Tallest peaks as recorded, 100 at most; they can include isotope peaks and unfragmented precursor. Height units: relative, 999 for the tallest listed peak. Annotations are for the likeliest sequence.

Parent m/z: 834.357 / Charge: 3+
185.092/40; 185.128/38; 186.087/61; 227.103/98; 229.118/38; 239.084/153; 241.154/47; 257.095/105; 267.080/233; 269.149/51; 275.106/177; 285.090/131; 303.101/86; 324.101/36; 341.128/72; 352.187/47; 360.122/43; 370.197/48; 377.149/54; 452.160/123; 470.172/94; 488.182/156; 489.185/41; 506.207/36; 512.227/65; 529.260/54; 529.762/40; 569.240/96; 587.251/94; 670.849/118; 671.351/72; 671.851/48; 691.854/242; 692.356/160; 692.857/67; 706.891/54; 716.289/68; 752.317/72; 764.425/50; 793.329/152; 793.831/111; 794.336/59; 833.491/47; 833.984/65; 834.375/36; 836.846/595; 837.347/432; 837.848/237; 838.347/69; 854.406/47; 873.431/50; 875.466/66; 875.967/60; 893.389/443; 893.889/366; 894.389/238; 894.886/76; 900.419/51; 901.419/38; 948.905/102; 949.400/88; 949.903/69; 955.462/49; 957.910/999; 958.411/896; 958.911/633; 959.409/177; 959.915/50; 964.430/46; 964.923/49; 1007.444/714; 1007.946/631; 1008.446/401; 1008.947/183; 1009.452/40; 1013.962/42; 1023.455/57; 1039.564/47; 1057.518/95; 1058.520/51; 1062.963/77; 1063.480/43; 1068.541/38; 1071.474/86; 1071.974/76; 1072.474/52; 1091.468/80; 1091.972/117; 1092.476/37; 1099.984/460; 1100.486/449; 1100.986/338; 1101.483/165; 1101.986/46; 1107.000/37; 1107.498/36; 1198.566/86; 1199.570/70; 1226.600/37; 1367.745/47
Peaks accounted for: y6 = 752.317; y8 = 1023.455; y8(2+) = 512.227; y13(2+) = 793.329; y14(2+) = 836.846; y15(2+) = 893.389; y16(2+) = 957.910; y17(2+) = 1007.444; y18(2+) = 1071.474; y19(2+) = 1099.984; b2 = 303.101; b3 = 360.122; b4 = 488.182; b5 = 587.251; b6 = 716.289; y16-H2O(2+) = 948.905; y18-NH3(2+) = 1062.963; y19-NH3(2+) = 1091.468; b2-H2O = 285.090; b4-H2O = 470.172; b5-H2O = 569.240; a2 = 275.106; internal GQ = 186.087; internal VE = 229.118; b4 M+1 = 489.185; y13(2+) M+1 = 793.831; y13(2+) M+2 = 794.336; y14(2+) M+1 = 837.347; y14(2+) M+2 = 837.848; y14(2+) M+3 = 838.347; y15(2+) M+1 = 893.889; y15(2+) M+2 = 894.389; y15(2+) M+3 = 894.886; y16-H2O(2+) M+1 = 949.400; y16-H2O(2+) M+2 = 949.903; y16(2+) M+1 = 958.411; y16(2+) M+2 = 958.911; y16(2+) M+3 = 959.409; y17(2+) M+1 = 1007.946; y17(2+) M+2 = 1008.446; y17(2+) M+3 = 1008.947; y18(2+) M+1 = 1071.974; y18(2+) M+2 = 1072.474; y19-NH3(2+) M+1 = 1091.972; y19-NH3(2+) M+2 = 1092.476; y19(2+) M+1 = 1100.486; y19(2+) M+2 = 1100.986; y19(2+) M+3 = 1101.483
Putative IDs:
1. [Acetyl]-EMGQVEISSC[Carbamidomethyl]TVDRDTVC[Carbamidomethyl]GC[Carbamidomethyl]R 99%
Molecular formula: C96H161N31O39S4
Monoisotopic mass: 2500.0451 Da
Source protein: Tumor necrosis factor receptor superfamily member 1A (TNFRSF1A, P19438)
Location: 108-128
Organism: Homo sapiens
Precursor neutral mass: 2500.049 Da
Stretches of unproven order: E1-M2, S9-D13, R14-D15, T16-R21

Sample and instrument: Organism: Homo sapiens. Enzyme: trypsin. Tandem mass spectra were obtained by HCD.